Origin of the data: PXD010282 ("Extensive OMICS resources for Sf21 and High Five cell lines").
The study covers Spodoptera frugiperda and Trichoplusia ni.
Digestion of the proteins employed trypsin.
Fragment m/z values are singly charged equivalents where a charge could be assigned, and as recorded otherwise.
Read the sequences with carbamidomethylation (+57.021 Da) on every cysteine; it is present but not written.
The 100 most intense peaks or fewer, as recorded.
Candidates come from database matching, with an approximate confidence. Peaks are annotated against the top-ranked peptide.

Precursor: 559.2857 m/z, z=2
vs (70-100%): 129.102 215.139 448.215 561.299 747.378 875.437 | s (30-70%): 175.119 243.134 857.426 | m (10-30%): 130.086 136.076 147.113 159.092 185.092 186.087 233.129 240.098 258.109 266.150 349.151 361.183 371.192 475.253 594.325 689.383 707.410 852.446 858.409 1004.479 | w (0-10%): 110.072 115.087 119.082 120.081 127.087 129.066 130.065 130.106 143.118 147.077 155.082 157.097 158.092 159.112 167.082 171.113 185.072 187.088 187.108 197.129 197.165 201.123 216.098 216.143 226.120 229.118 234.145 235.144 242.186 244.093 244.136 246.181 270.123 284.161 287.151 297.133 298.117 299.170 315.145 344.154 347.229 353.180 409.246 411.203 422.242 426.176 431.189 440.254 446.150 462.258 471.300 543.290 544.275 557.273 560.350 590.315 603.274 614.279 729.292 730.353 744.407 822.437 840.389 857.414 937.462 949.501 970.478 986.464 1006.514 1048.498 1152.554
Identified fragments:
m/z 175.119: y1 +R
m/z 361.183: y3 +GE
m/z 448.215: y4 +S
m/z 561.299: y5 +L
m/z 747.378: y6 +W
m/z 875.437: y7 +Q
m/z 1004.479: y8 +E
m/z 243.134: b2 +LE
m/z 371.192: b3 +Q
m/z 557.273: b4 +W
m/z 158.092: y1-NH3
m/z 344.154: y3-NH3
m/z 431.189: y4-NH3
m/z 216.098: y4-NH3++
m/z 543.290: y5-H2O
m/z 544.275: y5-NH3
m/z 730.353: y6-NH3
m/z 857.426: y7-H2O
m/z 858.409: y7-NH3
m/z 986.464: y8-H2O
m/z 353.180: b3-H2O
m/z 215.139: a2
m/z 201.123: LS internal
m/z 240.098: EQ-H2O internal
m/z 258.109: EQ internal
m/z 287.151: QW-CO internal
m/z 315.145: QW internal
m/z 159.092: immonium W
m/z 216.143: a2 isotope
m/z 244.136: b2 isotope
Proposed sequence: LEQWLSGER (0.99)
Modified residues: none
Formula: C49H76N14O16
Matched intensity: 57%
Bond coverage: 7 of 8
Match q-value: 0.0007
Residues the ladder does not order: G7-E8